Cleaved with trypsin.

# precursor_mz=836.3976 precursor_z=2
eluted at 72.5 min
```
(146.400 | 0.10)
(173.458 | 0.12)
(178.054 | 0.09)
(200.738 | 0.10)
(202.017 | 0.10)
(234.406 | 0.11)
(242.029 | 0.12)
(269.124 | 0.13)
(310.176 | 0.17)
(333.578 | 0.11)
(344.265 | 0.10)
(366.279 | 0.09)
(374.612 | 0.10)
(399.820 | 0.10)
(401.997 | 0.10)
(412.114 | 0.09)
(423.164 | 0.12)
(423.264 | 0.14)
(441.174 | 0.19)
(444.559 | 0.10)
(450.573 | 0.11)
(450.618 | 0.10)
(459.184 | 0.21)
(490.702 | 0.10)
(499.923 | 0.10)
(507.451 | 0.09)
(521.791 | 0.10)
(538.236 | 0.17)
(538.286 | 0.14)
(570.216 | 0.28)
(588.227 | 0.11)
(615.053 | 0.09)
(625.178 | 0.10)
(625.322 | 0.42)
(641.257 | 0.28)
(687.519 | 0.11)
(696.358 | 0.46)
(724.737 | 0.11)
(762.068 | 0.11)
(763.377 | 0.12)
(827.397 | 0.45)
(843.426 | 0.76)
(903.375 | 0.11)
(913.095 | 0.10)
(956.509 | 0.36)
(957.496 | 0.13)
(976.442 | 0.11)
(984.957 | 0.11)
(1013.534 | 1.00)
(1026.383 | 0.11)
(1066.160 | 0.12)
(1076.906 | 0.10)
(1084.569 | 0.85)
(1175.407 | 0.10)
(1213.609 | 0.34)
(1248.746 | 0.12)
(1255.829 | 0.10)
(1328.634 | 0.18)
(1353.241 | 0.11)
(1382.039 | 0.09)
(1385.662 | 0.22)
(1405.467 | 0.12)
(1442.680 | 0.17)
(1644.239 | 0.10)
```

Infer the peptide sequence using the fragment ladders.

Since the precursor at m/z 836.3976 has charge 2+, its neutral mass is 1670.781 Da.

Stepping through the y ions from the C-terminus, beginning from water plus a proton (19.018):
y2 310.176: +291.158 = a gap that may be K + Y (this step gives no order)
y3 423.264: +113.088 = L/I
y4 538.286: +115.022 = D
y5 625.322: +87.036 = S
y6 696.358: +71.036 = A
y7 843.426: +147.068 = F
y8 956.509: +113.083 = L/I
y9 1013.534: +57.025 = G
y10 1084.569: +71.035 = A
y11 1213.609: +129.040 = E
y12 1328.634: +115.025 = D
y13 1385.662: +57.028 = G
y14 1442.680: +57.018 = G
MH+ - last y ion: 229.11 = a gap that may be Q + T (this step gives no order)

Series: b; read from: N-terminus; start: a proton (1.007):
b? 459.184: +458.177 = an unassigned stretch
b? 588.227: +129.043 = E
b? 976.442: +388.215 = an unassigned stretch

Together the steps give {229.11}GGDEAGLFASDL{291.158}, with each open stretch written as its mass. Read L as L or I.

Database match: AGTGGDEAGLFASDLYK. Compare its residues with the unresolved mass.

229.11: AGT, 229.106 by calculation
291.158: YK, 291.158 by calculation
Its calculated mass is 1670.779 Da, and the precursor gives 1670.781.

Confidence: 99%
Peak assignments: 1013.534 y9 | 1084.569 y10 | 843.426 y7 | 696.358 y6 | 827.397 precursor-H2O^2 | 625.322 y5 | 956.509 y8 | 1213.609 y11 | 570.216 b7-H2O | 641.257 b8-H2O | 1385.662 y13 | 459.184 b6 | 441.174 b6-H2O | 1328.634 y12 | 310.176 y2 | 1442.680 y14 | 538.286 y4 | 423.264 y3 | 269.124 b4-H2O | 588.227 b7 | 976.442 b11